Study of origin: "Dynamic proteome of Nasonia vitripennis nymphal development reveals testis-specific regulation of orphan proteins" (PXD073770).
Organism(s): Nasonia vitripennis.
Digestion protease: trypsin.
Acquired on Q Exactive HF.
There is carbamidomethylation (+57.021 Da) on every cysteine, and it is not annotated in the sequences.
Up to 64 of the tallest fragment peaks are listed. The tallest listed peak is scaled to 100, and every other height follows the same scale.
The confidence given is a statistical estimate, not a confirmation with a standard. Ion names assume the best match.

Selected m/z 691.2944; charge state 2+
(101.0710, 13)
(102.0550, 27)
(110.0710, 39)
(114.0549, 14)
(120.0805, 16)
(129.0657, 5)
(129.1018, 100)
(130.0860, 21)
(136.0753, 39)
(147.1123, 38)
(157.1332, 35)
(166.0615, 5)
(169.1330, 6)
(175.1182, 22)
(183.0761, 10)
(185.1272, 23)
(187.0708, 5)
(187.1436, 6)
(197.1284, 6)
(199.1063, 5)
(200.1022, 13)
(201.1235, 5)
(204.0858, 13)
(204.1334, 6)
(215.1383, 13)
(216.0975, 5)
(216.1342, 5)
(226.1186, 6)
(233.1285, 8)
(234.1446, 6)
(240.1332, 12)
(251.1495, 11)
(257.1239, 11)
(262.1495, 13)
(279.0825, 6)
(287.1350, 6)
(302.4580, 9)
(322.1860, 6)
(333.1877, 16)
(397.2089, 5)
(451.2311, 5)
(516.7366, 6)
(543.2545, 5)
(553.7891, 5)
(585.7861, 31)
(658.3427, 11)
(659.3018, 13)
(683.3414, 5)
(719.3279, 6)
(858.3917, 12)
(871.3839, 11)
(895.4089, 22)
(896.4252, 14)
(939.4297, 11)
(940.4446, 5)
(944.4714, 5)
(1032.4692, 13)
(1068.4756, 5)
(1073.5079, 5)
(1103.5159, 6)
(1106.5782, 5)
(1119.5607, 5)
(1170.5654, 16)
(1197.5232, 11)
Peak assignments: [(102.0550, "immonium E"), (110.0710, "immonium H"), (120.0805, "immonium F"), (175.1182, "y1"), (279.0825, "b2"), (287.1350, "y2-NH3"), (451.2311, "y3"), (516.7366, "y8++"), (543.2545, "y9-H2O++"), (895.4089, "y7"), (1032.4692, "y8"), (1103.5159, "y9")]
Best match: M[+15.9949]MAHSLEDFER
Chance of being right: 60%
Alternative assignments: MM[+15.9949]AHSLEDFER, 35%
The peaks do not settle the modification site.
Species: Nasonia vitripennis | Precursor neutral mass: 1380.574 Da